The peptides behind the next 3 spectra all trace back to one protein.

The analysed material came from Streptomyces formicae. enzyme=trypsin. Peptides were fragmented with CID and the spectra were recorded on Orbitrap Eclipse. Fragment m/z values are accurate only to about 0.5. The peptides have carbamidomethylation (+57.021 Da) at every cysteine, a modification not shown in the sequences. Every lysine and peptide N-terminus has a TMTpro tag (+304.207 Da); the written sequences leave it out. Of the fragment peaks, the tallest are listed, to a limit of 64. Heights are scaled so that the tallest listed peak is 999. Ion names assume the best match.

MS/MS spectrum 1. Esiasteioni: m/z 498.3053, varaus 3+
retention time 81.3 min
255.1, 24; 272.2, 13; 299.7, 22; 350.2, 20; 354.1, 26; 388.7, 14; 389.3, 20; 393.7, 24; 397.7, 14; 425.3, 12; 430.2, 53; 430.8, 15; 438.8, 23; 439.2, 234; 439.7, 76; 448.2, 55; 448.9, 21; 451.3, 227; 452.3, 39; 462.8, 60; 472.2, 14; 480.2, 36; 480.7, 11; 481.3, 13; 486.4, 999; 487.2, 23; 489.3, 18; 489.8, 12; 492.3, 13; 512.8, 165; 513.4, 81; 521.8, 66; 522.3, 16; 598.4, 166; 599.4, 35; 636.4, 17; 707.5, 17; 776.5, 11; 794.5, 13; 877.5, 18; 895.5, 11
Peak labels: y2^2 at 299.7, y3^2 at 350.2, y4^2 at 393.7, b6-18^2 at 439.2, b6^2 at 448.2, y1 at 451.3, y2 at 598.4, y2 13C at 599.4
Peptide call: FAIASTFK [99%]

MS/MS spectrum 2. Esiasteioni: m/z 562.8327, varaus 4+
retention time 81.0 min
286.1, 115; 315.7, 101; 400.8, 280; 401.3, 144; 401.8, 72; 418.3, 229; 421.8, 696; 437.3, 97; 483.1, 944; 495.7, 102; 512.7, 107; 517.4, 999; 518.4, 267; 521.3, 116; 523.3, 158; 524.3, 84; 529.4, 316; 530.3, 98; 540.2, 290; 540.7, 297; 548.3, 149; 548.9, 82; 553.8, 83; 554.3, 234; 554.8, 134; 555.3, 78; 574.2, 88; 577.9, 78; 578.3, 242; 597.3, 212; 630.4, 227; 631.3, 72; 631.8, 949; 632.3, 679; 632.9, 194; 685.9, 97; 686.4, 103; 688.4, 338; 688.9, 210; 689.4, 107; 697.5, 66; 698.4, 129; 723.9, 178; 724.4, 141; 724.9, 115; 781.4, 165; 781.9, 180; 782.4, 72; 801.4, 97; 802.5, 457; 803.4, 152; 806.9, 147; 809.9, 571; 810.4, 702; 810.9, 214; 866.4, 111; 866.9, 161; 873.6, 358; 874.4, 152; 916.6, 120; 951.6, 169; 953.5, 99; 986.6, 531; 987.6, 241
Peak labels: y6^2 at 400.8, y3 at 401.3, b1 at 418.3, y10^3 at 421.8, y12^3 at 483.1, b2 at 517.4, b2 13C at 518.4, y4 at 529.4, y4 13C at 530.3, b3 at 630.4, b3 13C at 631.3, y10^2 at 631.8, y11^2 at 688.4, y12^2 at 723.9, y13^2 at 781.4, b5 at 802.5, b5 13C at 803.4, y14^2 at 809.9, y15^2 at 866.9, b6 at 873.6, b6 13C at 874.4, b7 at 986.6, b7 13C at 987.6
Peptide call: LVIGDALHPLDRDQLIR [99%]

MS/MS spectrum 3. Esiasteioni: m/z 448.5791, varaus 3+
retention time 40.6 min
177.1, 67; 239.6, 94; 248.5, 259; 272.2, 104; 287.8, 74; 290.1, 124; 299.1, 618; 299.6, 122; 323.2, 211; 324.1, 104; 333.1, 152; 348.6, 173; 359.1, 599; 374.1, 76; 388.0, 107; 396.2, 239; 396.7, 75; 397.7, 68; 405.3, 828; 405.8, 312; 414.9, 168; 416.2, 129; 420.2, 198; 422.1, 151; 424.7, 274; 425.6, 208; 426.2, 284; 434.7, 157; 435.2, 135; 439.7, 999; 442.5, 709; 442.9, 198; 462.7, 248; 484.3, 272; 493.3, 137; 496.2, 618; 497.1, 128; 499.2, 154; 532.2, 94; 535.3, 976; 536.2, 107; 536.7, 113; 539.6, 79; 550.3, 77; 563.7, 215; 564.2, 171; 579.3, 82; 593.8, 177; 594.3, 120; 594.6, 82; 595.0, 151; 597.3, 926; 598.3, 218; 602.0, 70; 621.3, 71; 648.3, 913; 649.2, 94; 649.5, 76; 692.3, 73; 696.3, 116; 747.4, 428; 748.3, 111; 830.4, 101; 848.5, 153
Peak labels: y4^2 at 248.5, y2 at 272.2, y5^2 at 299.1, y6^2 at 348.6, y3 at 359.1, b4^2 at 374.1, y7^2 at 405.3, b1 at 420.2, b5^2 at 424.7, precursor-18^3 at 442.5, y8^2 at 462.7, b6-18^2 at 484.3, b6^2 at 493.3, y4 at 496.2, y4 13C at 497.1, b2 at 535.3, b2 13C at 536.2, b7^2 at 536.7, y5 at 597.3, y5 13C at 598.3, b3 at 648.3, b3 13C at 649.2, y6 at 696.3, b4 at 747.4, b4 13C at 748.3, b5 at 848.5
Peptide call: DDLVTHSPR [99%]

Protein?
Beta-lactamase (KY5_5681c, A0A291QG68).

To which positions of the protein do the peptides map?
FAIASTFK (78-85), DDLVTHSPR (113-121), LVIGDALHPLDRDQLIR (206-222).

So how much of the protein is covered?
11% (34 of 302 residues).